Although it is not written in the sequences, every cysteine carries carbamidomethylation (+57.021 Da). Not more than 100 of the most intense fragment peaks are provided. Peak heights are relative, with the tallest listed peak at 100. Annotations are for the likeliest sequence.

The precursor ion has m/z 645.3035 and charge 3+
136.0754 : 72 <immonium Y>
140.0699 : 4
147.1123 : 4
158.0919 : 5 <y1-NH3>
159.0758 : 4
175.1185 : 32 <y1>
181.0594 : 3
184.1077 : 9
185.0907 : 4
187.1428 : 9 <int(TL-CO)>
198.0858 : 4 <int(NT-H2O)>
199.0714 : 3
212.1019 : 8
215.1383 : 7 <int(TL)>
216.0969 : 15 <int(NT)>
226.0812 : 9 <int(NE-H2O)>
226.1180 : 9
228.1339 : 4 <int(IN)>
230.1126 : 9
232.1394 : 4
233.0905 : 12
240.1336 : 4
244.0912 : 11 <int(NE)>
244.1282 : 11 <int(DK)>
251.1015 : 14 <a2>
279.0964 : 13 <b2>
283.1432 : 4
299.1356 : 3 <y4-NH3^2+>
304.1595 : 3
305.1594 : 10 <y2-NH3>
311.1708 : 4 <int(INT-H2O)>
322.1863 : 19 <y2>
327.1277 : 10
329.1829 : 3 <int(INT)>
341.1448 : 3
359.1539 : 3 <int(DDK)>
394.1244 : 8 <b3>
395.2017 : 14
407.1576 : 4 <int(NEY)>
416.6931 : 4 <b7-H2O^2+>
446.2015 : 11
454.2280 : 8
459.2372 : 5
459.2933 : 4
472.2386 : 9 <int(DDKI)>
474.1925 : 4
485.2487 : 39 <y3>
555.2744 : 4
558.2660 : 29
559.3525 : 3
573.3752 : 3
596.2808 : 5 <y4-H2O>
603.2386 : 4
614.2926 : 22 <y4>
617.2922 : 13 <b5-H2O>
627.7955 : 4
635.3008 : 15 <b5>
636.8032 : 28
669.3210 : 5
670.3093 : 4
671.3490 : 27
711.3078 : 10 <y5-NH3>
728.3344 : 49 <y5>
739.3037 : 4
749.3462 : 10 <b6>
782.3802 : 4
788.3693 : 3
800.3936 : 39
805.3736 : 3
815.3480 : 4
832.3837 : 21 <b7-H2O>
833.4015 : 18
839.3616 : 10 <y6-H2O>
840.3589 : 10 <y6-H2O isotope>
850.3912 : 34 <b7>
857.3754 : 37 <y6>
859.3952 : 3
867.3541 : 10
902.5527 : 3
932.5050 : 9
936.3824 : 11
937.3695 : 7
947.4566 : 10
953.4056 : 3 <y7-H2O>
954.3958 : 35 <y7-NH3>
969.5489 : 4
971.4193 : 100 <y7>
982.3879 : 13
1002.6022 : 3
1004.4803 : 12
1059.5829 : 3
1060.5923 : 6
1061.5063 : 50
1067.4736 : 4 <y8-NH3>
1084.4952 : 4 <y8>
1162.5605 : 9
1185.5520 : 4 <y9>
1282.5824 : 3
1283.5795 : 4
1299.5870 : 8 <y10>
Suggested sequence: YDDKINTLNENEYFR
Certainty: confident, 99%
Other possibilities: none found
Modifications: none; Theoretical neutral mass: 1932.8854 Da; Precursor mass error: +1.7 ppm; Cleavages seen: 12 of 14; Protein's organism: Mytilus edulis; Observed mass: 1932.889 Da

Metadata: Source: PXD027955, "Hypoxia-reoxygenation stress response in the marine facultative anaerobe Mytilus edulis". This sample is of Mytilus edulis origin. Recorded for this sample: material: digestive gland mitochondria; extract: phosphoprotein enrichment; treatment: normoxic control. Proteins were digested with trypsin. Mass spectrometer used: Q Exactive.